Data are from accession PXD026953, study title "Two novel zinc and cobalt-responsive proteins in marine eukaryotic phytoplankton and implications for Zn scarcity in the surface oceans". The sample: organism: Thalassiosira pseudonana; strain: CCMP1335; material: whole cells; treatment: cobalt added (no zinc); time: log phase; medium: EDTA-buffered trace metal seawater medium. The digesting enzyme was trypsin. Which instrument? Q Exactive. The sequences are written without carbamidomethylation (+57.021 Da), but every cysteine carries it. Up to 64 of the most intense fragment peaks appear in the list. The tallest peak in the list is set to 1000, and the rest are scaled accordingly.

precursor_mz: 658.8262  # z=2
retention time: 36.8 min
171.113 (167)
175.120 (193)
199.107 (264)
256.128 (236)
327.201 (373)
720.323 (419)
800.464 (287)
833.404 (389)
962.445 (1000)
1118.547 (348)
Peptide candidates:
- TPGVEIDSQSQR	almost certain
Mods: none
Chemical formula: C53H89N17O22
Monoisotopic mass: 1315.6368 Da
Matched intensity: 82%
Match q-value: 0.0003
Precursor neutral mass: 1315.638 Da
Order taken from the database: T1-P2, D7-Q11
Peak annotations: 171.11 a2; 175.12 y1; 199.11 b2; 256.13 b3; 720.32 y6; 833.40 y7; 962.45 y8; 1118.55 y10